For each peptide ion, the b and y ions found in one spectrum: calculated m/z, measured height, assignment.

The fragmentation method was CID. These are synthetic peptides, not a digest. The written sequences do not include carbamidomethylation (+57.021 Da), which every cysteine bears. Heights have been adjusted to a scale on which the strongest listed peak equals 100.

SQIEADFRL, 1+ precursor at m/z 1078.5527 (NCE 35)
435.271;100 "y3"
458.225;1 "b4"
529.262;1 "b5"
550.298;3 "y4"
621.336;19 "y5"
644.289;3 "b6"
750.378;2 "y6"
791.357;3 "b7"
863.462;4 "y7"
947.458;28 "b8"

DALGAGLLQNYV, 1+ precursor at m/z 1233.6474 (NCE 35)
523.251;3 "y4"
598.320;9 "b7"
636.335;6 "y5"
711.404;17 "b8"
749.419;2 "y6"
806.441;7 "y7"
839.462;13 "b9"
877.478;4 "y8"
934.499;26 "y9"
953.505;19 "b10"
1047.583;21 "y10"
1116.568;100 "b11"
1118.620;3 "y11"

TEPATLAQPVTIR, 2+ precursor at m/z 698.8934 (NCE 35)
389.251;3 "y3"
500.235;2 "b5"
583.848;100 "y11++"
585.372;23 "y5"
613.319;9 "b6"
684.356;7 "b7"
713.430;11 "y6"
784.468;16 "y7"
812.415;12 "b8"
897.552;5 "y8"
998.599;4 "y9"
1008.536;2 "b10"
1109.584;1 "b11"
1166.689;4 "y11"

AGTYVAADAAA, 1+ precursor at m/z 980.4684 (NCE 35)
489.230;2 "y6"
492.245;2 "b5"
563.282;3 "b6"
588.299;3 "y7"
634.320;9 "b7"
749.346;20 "b8"
820.384;56 "b9"
852.410;1 "y9"
891.421;100 "b10"

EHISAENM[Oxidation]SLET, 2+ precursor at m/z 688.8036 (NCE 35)
249.108;4 "y2"
267.109;3 "b2"
334.156;2 "b6++"
362.192;2 "y3"
380.193;4 "b3"
449.224;5 "y4"
464.695;1 "b8++"
467.225;5 "b4"
508.211;2 "b9++"
538.262;6 "b5"
564.753;8 "b10++"
596.260;6 "y5"
624.282;23 "y11++"
629.274;100 "b11++"
667.305;14 "b6"
710.303;3 "y6"
781.348;1 "b7"
839.345;2 "y7"
910.382;4 "y8"
928.383;8 "b8"
997.414;6 "y9"
1015.415;5 "b9"
1110.498;5 "y10"
1128.499;28 "b10"
1257.542;1 "b11"

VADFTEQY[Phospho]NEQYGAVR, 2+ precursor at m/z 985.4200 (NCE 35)
286.140;1 "b3"
345.224;7 "y3"
402.246;55 "y4"
433.208;7 "b4"
468.730;1 "y8++"
534.256;6 "b5"
565.309;72 "y5"
590.245;1 "y9++"
654.274;7 "y10++"
663.298;12 "b6"
693.368;52 "y6"
718.796;7 "y11++"
769.320;18 "y12++"
791.357;21 "b7"
822.410;28 "y7"
842.854;31 "y13++"
900.367;33 "y14++"
935.886;31 "y15++"
936.453;100 "y8"
1034.387;33 "b8"
1148.430;12 "b9"
1179.483;83 "y9"
1277.472;32 "b10"
1307.542;44 "y10"
1405.531;36 "b11"
1436.584;20 "y11"
1537.632;43 "y12"
1568.594;36 "b12"
1625.616;8 "b13"
1684.700;3 "y13"
1696.653;19 "b14"
1795.721;28 "b15"

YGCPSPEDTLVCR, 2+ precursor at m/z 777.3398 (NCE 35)
335.150;8 "y2"
381.123;31 "b3"
382.192;3 "y6++"
434.218;5 "y3"
495.240;5 "y8++"
538.756;2 "y9++"
547.302;9 "y4"
565.208;7 "b5"
587.282;15 "y10++"
648.350;10 "y5"
662.260;1 "b6"
667.297;43 "y11++"
695.808;3 "y12++"
763.377;5 "y6"
791.303;2 "b7"
892.419;1 "y7"
906.330;5 "b8"
989.472;37 "y8"
1076.504;6 "y9"
1120.462;3 "b10"
1173.557;100 "y10"
1219.530;6 "b11"
1379.561;2 "b12"

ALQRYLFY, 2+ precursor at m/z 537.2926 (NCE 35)
182.081;54 "y1"
185.128;3 "b2"
313.187;2 "b3"
329.150;73 "y2"
373.221;4 "b6++"
381.203;2 "y5++"
442.234;2 "y3"
445.232;14 "y6++"
446.756;85 "b7++"
469.288;6 "b4"
501.774;3 "y7++"
605.297;3 "y4"
632.352;9 "b5"
745.436;90 "b6"
761.398;17 "y5"
889.457;14 "y6"
892.504;100 "b7"

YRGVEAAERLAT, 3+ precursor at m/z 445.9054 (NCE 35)
191.103;2 "y2"
295.169;2 "y5++"
303.156;8 "b5++"
304.187;2 "y3"
330.687;7 "y6++"
338.674;16 "b6++"
366.206;6 "y7++"
374.193;28 "b7++"
377.193;2 "b3"
430.727;5 "y8++"
460.288;3 "y4"
476.262;5 "b4"
516.765;9 "b9++"
573.307;26 "b10++"
589.330;17 "y5"
605.304;12 "b5"
608.825;100 "b11++"
660.367;5 "y6"
676.341;12 "b6"
731.405;2 "y7"
747.378;3 "b7"

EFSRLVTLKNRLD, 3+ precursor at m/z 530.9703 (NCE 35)
247.129;7 "y2"
259.140;3 "y4++"
317.171;1 "b5++"
323.188;23 "y5++"
364.150;3 "b3"
366.706;3 "b6++"
379.730;23 "y6++"
403.230;9 "y3"
417.229;9 "b7++"
430.253;36 "y7++"
473.771;9 "b8++"
479.788;8 "y8++"
517.273;100 "y4"
536.330;3 "y9++"
594.840;3 "b10++"
614.380;4 "y10++"
633.336;11 "b5"
645.368;73 "y5"
657.896;40 "y11++"
672.891;4 "b11++"
729.433;7 "b12++"
731.430;4 "y12++"
732.404;27 "b6"
758.452;28 "y6"
833.452;20 "b7"
859.500;29 "y7"
946.536;28 "b8"
958.568;3 "y8"

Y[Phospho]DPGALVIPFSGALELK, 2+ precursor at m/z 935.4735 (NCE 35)
513.138;2 "b4"
584.175;11 "b5"
630.382;1 "y6"
697.259;18 "b6"
717.414;2 "y7"
756.445;46 "y15++"
796.328;45 "b7"
864.483;2 "y8"
909.412;69 "b8"
961.535;100 "y9"
1074.619;53 "y10"
1153.533;2 "b10"
1173.688;25 "y11"
1286.772;23 "y12"
1357.809;2 "y13"
1481.708;1 "b14"
1610.750;1 "b15"
1723.834;1 "b16"